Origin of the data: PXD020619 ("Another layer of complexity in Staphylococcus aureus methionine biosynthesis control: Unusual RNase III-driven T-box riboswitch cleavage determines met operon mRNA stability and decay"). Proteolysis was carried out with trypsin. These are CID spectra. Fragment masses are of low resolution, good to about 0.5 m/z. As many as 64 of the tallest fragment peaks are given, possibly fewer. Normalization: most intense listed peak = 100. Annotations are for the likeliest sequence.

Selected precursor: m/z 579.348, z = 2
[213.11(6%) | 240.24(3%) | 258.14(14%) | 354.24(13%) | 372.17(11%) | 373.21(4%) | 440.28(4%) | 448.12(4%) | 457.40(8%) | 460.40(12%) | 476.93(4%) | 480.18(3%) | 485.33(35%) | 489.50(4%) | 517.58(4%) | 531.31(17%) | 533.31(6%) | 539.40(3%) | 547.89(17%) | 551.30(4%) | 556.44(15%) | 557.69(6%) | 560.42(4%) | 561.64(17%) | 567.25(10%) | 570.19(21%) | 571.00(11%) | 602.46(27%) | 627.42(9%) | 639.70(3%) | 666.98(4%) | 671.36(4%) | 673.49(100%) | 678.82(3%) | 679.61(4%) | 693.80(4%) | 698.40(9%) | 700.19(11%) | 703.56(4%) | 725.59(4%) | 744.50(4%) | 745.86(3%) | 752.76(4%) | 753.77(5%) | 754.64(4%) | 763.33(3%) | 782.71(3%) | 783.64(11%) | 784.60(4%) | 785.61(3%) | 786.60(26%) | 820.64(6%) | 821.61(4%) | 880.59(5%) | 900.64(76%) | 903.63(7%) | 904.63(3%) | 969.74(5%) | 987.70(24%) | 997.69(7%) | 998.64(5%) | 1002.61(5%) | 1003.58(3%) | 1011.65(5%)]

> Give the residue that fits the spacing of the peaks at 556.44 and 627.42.
The residue mass of alanine (A) is 71.04, which matches the gap of 70.98.

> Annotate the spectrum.
673.49 [y7], 900.64 [y9], 485.33 [b4], 602.46 [y6], 786.60 [y8], 987.70 [y10], 570.19 [precursor-H2O(2+)], 531.31 [y5], 556.44 [b5], 258.14 [b2], 354.24 [b3-H2O], 460.40 [y4], 372.17 [b3], 698.40 [b7], 627.42 [b6], 457.40 [a4], 1011.65 [b10], 880.59 [b9-H2O], 539.40 [b5-NH3], 240.24 [b2-H2O]

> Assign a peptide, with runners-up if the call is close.
(+57.02)-ISNIAAASLIK - strong, 85%